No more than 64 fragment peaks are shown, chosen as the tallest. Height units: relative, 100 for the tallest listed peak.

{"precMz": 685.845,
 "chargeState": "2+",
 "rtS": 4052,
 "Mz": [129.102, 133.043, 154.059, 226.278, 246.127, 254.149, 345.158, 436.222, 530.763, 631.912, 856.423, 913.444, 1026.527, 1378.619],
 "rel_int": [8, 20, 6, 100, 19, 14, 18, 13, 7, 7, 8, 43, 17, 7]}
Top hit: LAC[+57.0215]IGTGYVASMK
Chance of being right: 90%
Lower-ranked matches: -
PTMs: carbamidomethylation on C3
Formula: C59H99N15O18S2
Calculated monoisotopic mass: 1369.6734 Da
Share of listed intensity explained: 44%
Backbone bonds with an ion: 4 of 12
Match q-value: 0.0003
Observed mass: 1369.675 Da
Labelled peaks: 129.102 y1-H2O; 133.043 imm. C(cam); 345.158 b3; 436.222 y4; 856.423 y8; 913.444 y9; 1026.527 y10

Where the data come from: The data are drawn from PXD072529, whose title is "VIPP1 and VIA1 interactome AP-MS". The study's record names Synechocystis sp. PCC 6803 and Chlamydomonas reinhardtii. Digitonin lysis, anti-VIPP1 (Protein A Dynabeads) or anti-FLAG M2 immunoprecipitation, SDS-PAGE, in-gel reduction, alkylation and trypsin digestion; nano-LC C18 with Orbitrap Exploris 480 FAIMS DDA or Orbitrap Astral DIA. Sample details: extract: co-immunoprecipitation eluate, in-gel trypsin digest. Cleaved with trypsin. Fragmentation = HCD.